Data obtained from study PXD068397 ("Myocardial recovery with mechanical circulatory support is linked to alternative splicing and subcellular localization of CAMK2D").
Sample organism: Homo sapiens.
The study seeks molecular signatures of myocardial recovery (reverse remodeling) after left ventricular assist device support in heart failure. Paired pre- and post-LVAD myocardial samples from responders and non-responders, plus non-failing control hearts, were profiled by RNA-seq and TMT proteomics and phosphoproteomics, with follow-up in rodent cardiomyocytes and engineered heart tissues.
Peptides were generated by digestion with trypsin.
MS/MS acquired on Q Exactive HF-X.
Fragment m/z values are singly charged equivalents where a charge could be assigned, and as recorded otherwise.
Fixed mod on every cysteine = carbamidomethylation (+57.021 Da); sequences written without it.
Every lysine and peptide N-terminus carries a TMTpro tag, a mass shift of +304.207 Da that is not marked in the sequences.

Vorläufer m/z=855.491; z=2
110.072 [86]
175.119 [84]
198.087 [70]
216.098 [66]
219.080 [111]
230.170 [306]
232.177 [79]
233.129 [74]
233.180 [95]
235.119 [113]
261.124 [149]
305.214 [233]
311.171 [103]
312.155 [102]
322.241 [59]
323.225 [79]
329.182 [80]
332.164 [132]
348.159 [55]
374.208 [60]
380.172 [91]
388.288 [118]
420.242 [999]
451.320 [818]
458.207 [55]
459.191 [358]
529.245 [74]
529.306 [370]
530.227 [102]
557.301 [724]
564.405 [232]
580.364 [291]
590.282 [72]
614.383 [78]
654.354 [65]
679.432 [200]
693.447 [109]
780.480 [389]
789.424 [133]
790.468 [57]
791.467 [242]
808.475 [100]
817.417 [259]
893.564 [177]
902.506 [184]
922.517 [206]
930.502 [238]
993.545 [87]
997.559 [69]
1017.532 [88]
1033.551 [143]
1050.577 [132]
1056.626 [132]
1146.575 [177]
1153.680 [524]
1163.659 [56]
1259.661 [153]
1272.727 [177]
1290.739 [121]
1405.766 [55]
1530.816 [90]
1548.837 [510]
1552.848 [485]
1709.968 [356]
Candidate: DHPYISEIK
Confidence: secure
Elemental formula: C66[13C]14H126N14[15N]4O22
Intensity explained: 59%
Cleavages seen: 8 of 8
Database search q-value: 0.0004
Source protein: N-lysine methyltransferase SMYD2 (SMYD2, Q9NRG4)
Species: Homo sapiens
Precursor neutral mass: 1708.967 Da
Residues whose order the peaks leave open: none
Matched peaks: Imm-H (110.072); int(PY-CO) (233.129); int(HP) (235.119); int(PY) (261.124); tag ion (305.214); int(PYI) (374.208); b1 (420.242); y1 (451.320); a2 (529.306); b2 (557.301); y2 (564.405); int(PYISE) (590.282); b3 (654.354); y3 (693.447); y4 (780.480); a4 (789.424); b4 (817.417); y5 (893.564); a5 (902.506); b5 (930.502); b6 (1017.532); y6 (1056.626); b7 (1146.575); y7 (1153.680); b8 (1259.661); y8-H2O (1272.727); y8 (1290.739); precursor (1709.968)